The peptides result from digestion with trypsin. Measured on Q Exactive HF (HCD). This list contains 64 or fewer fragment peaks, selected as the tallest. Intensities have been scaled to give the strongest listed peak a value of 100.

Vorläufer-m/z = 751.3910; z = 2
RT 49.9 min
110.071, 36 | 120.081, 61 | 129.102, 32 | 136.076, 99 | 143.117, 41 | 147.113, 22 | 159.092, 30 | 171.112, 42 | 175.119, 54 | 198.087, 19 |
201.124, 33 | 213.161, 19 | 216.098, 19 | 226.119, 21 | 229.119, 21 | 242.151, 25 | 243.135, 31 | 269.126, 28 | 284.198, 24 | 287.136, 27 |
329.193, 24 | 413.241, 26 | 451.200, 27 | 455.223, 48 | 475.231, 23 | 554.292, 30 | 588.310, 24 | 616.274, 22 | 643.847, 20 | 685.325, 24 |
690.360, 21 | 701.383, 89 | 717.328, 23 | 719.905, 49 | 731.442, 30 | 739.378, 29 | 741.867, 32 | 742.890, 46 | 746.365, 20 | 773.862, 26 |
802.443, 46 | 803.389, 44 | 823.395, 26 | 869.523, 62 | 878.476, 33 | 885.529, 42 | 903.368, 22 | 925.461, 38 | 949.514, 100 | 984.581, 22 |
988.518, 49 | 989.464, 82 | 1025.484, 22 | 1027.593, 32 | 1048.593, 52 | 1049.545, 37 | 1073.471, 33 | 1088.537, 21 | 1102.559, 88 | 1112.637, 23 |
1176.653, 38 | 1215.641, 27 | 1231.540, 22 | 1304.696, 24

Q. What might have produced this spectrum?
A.
  GASAINWTLIQGDR [99%]

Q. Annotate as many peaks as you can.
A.
y1: 175.119
y4: 475.231
y5: 588.310
y6: 701.383
y7: 802.443
y8: 988.518
y9: 1102.559
y10: 1215.641
y11^2: 643.847
b3: 216.098
b4: 287.136
b3-H2O: 198.087
b4-H2O: 269.126
precursor-NH3^2: 742.890
imm(W): 159.092

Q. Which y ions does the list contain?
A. y1, y4, y5, y6, y7, y8, y9, y10 and y11.